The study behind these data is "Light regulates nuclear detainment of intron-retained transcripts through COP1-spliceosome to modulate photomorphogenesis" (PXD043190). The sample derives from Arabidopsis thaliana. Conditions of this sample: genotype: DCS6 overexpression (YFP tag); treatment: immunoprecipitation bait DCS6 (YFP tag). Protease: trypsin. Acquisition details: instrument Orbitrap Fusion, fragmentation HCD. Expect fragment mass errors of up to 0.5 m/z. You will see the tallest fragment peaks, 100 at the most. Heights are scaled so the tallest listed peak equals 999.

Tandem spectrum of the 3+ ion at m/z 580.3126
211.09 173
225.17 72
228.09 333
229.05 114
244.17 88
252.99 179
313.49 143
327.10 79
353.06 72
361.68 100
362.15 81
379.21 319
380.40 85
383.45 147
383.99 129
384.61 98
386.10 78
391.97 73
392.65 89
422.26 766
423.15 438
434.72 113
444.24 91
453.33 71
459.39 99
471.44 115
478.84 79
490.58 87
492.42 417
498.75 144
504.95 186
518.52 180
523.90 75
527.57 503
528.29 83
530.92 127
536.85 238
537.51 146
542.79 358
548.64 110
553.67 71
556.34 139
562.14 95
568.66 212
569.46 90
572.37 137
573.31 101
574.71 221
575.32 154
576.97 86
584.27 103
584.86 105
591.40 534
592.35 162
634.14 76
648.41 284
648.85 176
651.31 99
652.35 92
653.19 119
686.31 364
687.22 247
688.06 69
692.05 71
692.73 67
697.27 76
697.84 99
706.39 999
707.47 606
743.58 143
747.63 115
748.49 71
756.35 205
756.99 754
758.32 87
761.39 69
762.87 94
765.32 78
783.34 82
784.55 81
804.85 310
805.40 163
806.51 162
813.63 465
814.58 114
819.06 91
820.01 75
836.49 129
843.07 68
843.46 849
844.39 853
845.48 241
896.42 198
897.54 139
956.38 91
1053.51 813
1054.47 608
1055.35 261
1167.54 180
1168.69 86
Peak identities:
mz,ion
211.09,b2-17
228.09,b2
362.15,y3-17
379.21,y3
380.40,y3+i
422.26,y7^2
444.24,b4
478.84,y8^2
492.42,y4
527.57,y9^2
542.79,y14^3
572.37,b5
584.27,y10^2
591.40,y5
592.35,y5+i
648.41,y11^2
686.31,b6
706.39,y6
756.35,y13^2
765.32,b7-18
783.34,b7 or b14^2
813.63,y14^2
843.46,y7
896.42,b8
897.54,b8+i
1053.51,y9
1054.47,y9+i
1167.54,y10
1168.69,y10+i
Candidate peptides:
  LNTDKNPIHDVLGFR: 0.99
Mods: none; Chemical formula: C77H123N23O23; Monoisotopic mass: 1737.9162 Da; Error: -0.1 ppm; Bond coverage: 11 of 14; Termini: one end was not made by the enzyme; Stretches of unproven order: T3-D4, G13-R15